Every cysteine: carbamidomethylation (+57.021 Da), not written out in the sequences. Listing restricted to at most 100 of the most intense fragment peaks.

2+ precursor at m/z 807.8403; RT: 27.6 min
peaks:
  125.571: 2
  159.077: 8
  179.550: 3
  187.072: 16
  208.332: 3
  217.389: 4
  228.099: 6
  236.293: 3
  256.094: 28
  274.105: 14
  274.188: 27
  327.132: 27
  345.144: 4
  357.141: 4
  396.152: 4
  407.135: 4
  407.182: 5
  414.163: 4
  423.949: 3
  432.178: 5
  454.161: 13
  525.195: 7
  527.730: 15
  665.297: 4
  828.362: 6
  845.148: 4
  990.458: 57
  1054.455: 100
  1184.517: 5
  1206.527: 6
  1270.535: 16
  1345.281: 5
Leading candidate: DASASEPEYM(ox)EDVR
Chance of being right: 99%
Next best: none in contention
PTMs: oxidation on M10
Molecular formula: C65H99N17O29S
Bond coverage: 8 of 13
Source protein: Mitofusin-1 (MFN1, Q8IWA4)
Neutral mass: 1613.666 Da
Order taken from the database: D1-A2, P7-E8, M10-D12, V13-R14
Peak identities: 274.188 -> y2 +VR; 665.297 -> y5 +M(ox)ED; 828.362 -> y6 +Y; 1054.455 -> y8 +PE; 527.730 -> y8^2+; 1270.535 -> y10 +SE; 187.072 -> b2 +DA; 274.105 -> b3 +S; 345.144 -> b4 +A; 432.178 -> b5 +S; 990.458 -> y8-CH4SO; 1206.527 -> y10-CH4SO; 256.094 -> b3-H2O; 327.132 -> b4-H2O; 414.163 -> b5-H2O; 159.077 -> a2

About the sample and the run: Sample organism: Homo sapiens. Fragmentation technique: HCD.